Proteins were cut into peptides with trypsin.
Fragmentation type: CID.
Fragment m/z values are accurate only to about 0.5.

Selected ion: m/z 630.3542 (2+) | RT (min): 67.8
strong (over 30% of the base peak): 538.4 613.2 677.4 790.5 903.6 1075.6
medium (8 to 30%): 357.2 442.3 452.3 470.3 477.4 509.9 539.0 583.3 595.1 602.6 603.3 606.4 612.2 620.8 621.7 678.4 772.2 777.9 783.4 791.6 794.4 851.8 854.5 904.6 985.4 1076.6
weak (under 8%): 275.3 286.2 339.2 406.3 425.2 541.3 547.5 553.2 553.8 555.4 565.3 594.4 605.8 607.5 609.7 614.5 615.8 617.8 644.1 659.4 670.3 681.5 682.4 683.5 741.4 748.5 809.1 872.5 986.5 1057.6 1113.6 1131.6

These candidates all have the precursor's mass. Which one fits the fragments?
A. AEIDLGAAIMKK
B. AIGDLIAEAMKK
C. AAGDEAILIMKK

Pick B, AIGDLIAEAMKK.

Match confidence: near certain, 99%
Identified fragments:
- 275.3: y(2)
- 357.2: b(4)
- 406.3: y(3)
- 442.3: a(5)
- 452.3: b(5)-H2O or y(8) 2+
- 470.3: b(5)
- 477.4: y(4)
- 509.9: y(9) 2+
- 538.4: y(10) 2+
- 555.4: a(6)
- 565.3: b(6)-H2O
- 583.3: b(6)
- 595.1: y(11) 2+
- 606.4: y(5)
- 607.5: y(5) iso1
- 659.4: y(6)-H2O
- 677.4: y(6)
- 678.4: y(6) iso1
- 783.4: b(8)
- 790.5: y(7)
- 791.6: y(7) iso1
- 854.5: b(9)
- 903.6: y(8)
- 904.6: y(8) iso1
- 985.4: b(10)
- 986.5: b(10) iso1
- 1057.6: y(10)-H2O
- 1075.6: y(10)
- 1076.6: y(10) iso1
- 1113.6: b(11)